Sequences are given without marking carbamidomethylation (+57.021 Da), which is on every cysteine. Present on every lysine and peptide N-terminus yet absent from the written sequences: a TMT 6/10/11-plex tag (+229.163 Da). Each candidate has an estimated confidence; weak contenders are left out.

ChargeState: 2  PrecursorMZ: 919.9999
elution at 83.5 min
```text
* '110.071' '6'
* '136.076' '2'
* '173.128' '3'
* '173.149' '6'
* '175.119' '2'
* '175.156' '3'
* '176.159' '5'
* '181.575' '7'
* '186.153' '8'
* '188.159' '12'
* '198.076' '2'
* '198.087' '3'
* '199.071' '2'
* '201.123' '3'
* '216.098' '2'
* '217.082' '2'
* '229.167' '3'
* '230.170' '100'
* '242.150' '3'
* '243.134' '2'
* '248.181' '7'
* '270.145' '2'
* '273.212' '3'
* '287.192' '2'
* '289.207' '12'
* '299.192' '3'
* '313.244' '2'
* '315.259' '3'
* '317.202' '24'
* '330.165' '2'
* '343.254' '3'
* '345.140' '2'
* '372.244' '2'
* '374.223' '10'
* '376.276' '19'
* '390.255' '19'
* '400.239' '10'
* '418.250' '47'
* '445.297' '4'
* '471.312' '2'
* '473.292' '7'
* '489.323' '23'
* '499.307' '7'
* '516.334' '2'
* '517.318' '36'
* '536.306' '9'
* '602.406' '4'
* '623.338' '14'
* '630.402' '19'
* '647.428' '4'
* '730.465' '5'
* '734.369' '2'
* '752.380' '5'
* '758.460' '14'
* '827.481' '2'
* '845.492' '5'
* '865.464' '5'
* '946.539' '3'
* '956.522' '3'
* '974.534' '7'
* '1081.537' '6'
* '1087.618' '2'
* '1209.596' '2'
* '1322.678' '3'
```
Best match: STVLQSELESCK
Confidence: almost certain, 99%
Alternatives: none
Chemical formula: C72[13C]8H137N17[15N]2O27S | Matched intensity: 79% | Backbone bonds with an ion: 11 of 11 | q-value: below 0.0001 | Organism: Mus musculus | Residues whose order the peaks leave open: none
Ions assigned:
173.128: internal-TV-CO
198.087: internal-QS-H2O
199.071: internal-SE-H2O
201.123: internal-TV
216.098: internal-QS
217.082: internal-SE
230.170: tag ion
242.150: internal-LQ
243.134: internal-EL
289.207: a1+
317.202: b1+
330.165: internal-SEL
345.140: internal-QSE
376.276: y1+
390.255: a2+
400.239: b2-H2O+
418.250: b2+
489.323: a3+
499.307: b3-H2O+
517.318: b3+
536.306: y2+
602.406: a4+
623.338: y3+
630.402: b4+
730.465: a5+
734.369: y4-H2O+
752.380: y4+
758.460: b5+
827.481: b6-H2O+
845.492: b6+
865.464: y5+
946.539: a7+
956.522: b7-H2O+
974.534: b7+
1081.537: y7+
1087.618: b8+
1209.596: y8+
1322.678: y9+

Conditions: Taxon: Mus musculus. Conditions of this sample: strain: C57BL/6J background; material: hippocampus; time: postnatal day 20; extract: total proteome (phospho-enrichment flow-through), high-pH reversed-phase fraction; tmt mix: 5 control and 5 Ndr1/2 double knockout hippocampi; fraction: high-pH fraction 4. Proteolysis was carried out with trypsin. Fragmentation by HCD; spectra measured on Orbitrap Eclipse.